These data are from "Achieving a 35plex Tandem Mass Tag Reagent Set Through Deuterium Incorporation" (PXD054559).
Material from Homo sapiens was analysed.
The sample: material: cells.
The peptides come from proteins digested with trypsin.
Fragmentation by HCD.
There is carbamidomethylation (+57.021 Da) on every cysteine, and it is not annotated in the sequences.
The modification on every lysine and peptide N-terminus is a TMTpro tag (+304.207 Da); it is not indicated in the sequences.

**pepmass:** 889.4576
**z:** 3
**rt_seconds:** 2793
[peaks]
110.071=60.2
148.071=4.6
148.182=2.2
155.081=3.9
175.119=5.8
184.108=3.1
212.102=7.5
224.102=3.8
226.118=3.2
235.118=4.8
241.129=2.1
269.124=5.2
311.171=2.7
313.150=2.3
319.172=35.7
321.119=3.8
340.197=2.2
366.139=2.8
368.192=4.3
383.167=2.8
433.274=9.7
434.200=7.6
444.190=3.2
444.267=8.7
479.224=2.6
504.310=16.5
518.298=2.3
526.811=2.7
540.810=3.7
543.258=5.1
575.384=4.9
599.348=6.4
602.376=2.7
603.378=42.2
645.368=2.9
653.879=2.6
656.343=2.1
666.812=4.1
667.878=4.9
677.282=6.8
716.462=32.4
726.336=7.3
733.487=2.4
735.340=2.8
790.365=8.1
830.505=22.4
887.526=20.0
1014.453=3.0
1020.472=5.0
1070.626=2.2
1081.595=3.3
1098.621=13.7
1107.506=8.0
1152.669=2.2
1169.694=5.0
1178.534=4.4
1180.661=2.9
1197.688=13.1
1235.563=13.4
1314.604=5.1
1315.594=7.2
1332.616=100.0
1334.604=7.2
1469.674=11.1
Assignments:
- 175.119: y1
- 319.172: y3
- 434.200: y4
- 677.282: y6
- 790.365: y7
- 1020.472: y9
- 1107.506: y10
- 1178.534: y11
- 1235.563: y12
- 1332.616: y13
- 666.812: y13++
- 1469.674: y14
- 735.340: y14++
- 433.274: b1
- 504.310: b2
- 603.378: b3
- 716.462: b4
- 830.505: b5
- 887.526: b6
- 1098.621: b8
- 1197.688: b9
- 667.878: b10++
- 1314.604: y13-H2O
- 1315.594: y13-NH3
- 726.336: y14-H2O++
- 1081.595: b8-NH3
- 1180.661: b9-NH3
- 575.384: a3
- 1070.626: a8
- 1169.694: a9
- 155.081: internal-GP
- 184.108: internal-PN-CO
- 212.102: internal-PN
- 226.118: internal-PGA
- 235.118: internal-HP
- 269.124: internal-NGP
- 311.171: internal-PNV
- 313.150: internal-PGAS
- 368.192: internal-GPNV
- 383.167: internal-NGPN
- 444.190: internal-PGASM
- 543.258: internal-PGASMV
- 110.071: imm(H)
Candidates, best first:
1. QAVINGPNVHPGASMVINEDGSR (prob. 99%)
Elemental formula: C106[13C]7H185N33[15N]2O37S; Calculated monoisotopic mass: 2665.3567 Da; Mass error: -2.1 ppm; Explained intensity: 88%; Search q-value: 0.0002; Protein match: DNA-directed RNA polymerase I subunit RPA1 (POLR1A, O95602); Residues: 482-504; Neutral mass: 2665.351 Da